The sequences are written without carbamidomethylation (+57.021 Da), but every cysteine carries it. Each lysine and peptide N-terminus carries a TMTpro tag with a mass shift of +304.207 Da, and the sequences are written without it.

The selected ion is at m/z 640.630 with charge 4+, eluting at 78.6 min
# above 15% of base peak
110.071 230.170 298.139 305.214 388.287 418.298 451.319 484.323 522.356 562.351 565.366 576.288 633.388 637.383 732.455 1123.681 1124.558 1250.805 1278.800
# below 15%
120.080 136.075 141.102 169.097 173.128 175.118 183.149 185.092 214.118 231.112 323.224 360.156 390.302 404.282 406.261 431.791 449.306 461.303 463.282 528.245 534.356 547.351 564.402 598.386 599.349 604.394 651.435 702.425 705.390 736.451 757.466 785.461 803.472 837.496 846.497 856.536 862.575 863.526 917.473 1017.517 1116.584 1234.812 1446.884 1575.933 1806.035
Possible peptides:
#1 TGVAVNKPAEFTVDAK	0.99
Chemical formula: C97[13C]21H194N22[15N]6O33
Share of listed intensity explained: 56%
Bonds covered: 14 of 15
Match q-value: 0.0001
Source protein: Filamin-A (Flna, Q8BTM8)
Protein's organism: Mus musculus
Measured neutral mass: 2558.491 Da
Residues the ladder does not order: P8-A9
Fragment matches:
120.08,F immonium
141.10,int(PA-CO)
169.10,int(PA)
214.12,int(VN)
298.14,int(PAE)
305.21,intact tag
406.26,b1+
451.32,y1+
463.28,b2+
522.36,y2+
534.36,a3+
547.35,int(NK)
562.35,b3+
633.39,b4+
637.38,y3+
732.46,b5+
736.45,y4+
837.50,y5+
846.50,b6+
1250.81,a7+
1278.80,b7+
1446.88,b9+
1575.93,b10+
1806.04,b12-H2O+

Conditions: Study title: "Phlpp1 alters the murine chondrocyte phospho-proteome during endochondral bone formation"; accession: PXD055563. In terms of species, the sample is from Mus musculus. Recorded for this sample: material: chondrocytes; extract: total protein (unenriched); fraction: 10. Protein digestion was performed with trypsin. Tandem mass spectra were obtained on Orbitrap Fusion Lumos.